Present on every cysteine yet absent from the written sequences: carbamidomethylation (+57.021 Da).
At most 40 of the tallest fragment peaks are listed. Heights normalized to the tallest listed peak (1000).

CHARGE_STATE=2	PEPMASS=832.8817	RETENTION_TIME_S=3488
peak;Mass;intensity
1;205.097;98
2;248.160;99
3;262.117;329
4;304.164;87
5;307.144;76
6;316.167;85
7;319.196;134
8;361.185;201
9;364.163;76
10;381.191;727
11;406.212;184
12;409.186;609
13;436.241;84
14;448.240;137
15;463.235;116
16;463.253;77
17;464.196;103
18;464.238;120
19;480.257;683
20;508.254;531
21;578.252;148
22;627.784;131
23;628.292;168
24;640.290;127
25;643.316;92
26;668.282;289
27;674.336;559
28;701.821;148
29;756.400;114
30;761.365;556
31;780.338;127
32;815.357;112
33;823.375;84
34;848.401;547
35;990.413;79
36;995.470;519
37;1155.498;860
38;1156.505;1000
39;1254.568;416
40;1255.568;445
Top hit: GFGVVCFSSFEEATK - fairly confident, 90%
Theoretical neutral mass: 1663.7552 Da; Mass error: -3.8 ppm; Matched intensity: 9%; Bond coverage: 6 of 14; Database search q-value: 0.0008; Protein's organism: Homo sapiens; Residues whose order the peaks leave open: G1-F2, V5-E11, T14-K15
Identified fragments: 205.097 b2, 248.160 y2, 262.117 b3, 319.196 y3, 361.185 b4, 448.240 y4

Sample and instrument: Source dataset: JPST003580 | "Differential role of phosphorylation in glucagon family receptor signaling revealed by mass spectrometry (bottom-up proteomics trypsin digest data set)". Sampled organism(s): Homo sapiens. Conditions of this sample: strain: FreeStyle 293-F; material: cells; treatment: biotinylated GCGR agonist; dose: 1 µM; time: 10 min. The digesting enzyme was trypsin.